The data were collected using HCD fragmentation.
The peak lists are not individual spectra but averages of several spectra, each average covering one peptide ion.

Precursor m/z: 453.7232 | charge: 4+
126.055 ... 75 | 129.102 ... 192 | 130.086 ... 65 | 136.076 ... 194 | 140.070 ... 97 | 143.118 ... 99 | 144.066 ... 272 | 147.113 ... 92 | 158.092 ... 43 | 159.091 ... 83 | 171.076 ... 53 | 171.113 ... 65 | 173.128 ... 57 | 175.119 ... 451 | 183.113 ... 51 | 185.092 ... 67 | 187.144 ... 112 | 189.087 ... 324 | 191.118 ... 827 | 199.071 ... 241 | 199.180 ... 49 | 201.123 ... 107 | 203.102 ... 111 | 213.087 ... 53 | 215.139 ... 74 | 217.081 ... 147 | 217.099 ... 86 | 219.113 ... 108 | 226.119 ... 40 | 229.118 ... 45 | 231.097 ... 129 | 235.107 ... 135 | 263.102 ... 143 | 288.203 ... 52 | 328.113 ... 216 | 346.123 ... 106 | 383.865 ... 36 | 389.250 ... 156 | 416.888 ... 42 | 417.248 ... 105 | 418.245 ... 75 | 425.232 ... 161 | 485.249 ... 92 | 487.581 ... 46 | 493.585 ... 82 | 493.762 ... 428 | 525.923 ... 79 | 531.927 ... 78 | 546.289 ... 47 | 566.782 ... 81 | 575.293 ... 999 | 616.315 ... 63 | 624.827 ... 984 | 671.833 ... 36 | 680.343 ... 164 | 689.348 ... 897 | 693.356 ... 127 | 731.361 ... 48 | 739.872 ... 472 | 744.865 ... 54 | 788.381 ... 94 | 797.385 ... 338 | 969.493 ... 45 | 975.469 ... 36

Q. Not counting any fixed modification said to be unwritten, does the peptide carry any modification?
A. Modifications to report: none.

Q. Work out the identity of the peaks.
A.
175.119 → y1 +R
417.248 → y3 +IE
546.289 → y4 +E
693.356 → y5 +F
425.232 → y6²⁺ +R
493.762 → y7²⁺ +H
575.293 → y8²⁺ +Y
383.865 → y8³⁺
624.827 → y9²⁺ +V
416.888 → y9³⁺
689.348 → y10²⁺ +E
739.872 → y11²⁺ +T
493.585 → y11³⁺
797.385 → y12²⁺ +D
531.927 → y12³⁺
219.113 → b2 +AF
158.092 → y1-NH3
969.493 → y7-NH3
485.249 → y7-NH3²⁺
566.782 → y8-NH3²⁺
616.315 → y9-NH3²⁺
680.343 → y10-H2O²⁺
731.361 → y11-NH3²⁺
788.381 → y12-H2O²⁺
191.118 → a2
189.087 → internal DT-CO
199.071 → internal DT-H2O
201.123 → internal EV-CO
203.102 → internal TE-CO
213.087 → internal TE-H2O
217.081 → internal DT
229.118 → internal EV
231.097 → internal TE
235.107 → internal FD-CO
263.102 → internal FD
328.113 → internal DTE-H2O
346.123 → internal DTE
136.076 → immonium Y

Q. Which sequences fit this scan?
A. AFDTEVYHRFEIER
Certainty: near certain
Next best: none in contention

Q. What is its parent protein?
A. 3-isopropylmalate dehydrogenase (leuB, P30125), residues 161 to 174.

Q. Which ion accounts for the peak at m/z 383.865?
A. You are looking at y8³⁺ at m/z 383.865, which corresponds to the last 8 residues (YHRFEIER), charge 3+.

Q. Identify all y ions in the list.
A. y1, y3, y4, y5, y6, y7, y8, y9, y10, y11 and y12.